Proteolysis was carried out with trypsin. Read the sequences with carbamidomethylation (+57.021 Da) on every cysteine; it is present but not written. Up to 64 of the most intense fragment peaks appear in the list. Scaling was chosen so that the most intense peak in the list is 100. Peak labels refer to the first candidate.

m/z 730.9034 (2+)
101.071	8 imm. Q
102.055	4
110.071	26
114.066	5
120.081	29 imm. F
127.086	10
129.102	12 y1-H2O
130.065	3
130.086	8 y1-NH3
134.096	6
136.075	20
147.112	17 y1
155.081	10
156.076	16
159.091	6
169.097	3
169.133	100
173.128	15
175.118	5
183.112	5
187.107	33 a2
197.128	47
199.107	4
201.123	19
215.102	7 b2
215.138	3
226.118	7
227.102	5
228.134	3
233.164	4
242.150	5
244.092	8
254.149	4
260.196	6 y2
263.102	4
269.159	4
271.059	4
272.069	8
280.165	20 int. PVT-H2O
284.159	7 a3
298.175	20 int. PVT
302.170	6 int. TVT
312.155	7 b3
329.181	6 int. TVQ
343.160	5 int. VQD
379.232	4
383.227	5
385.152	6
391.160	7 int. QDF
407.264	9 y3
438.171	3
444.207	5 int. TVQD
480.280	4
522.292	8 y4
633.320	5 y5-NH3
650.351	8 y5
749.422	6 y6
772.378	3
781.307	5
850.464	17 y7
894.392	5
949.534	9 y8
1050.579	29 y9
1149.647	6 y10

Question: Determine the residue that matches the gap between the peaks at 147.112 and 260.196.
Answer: The peaks are 113.084 apart, matching leucine or isoleucine (L/I) with residue mass 113.084.

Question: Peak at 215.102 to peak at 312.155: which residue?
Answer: The difference is 97.053, which corresponds to proline (P), residue mass 97.053.

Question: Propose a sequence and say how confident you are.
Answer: DVPVTVTVQDFLK, probability 99%

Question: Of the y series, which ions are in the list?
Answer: y1, y2, y3, y4, y5, y6, y7, y8, y9 and y10.

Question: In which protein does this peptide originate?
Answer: Complement C3 (C3, P01026), residues 54 to 66.

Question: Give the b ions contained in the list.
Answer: b2 and b3.

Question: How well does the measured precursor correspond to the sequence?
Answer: With a calculated m/z of 730.9034, the error comes to 0.0 ppm.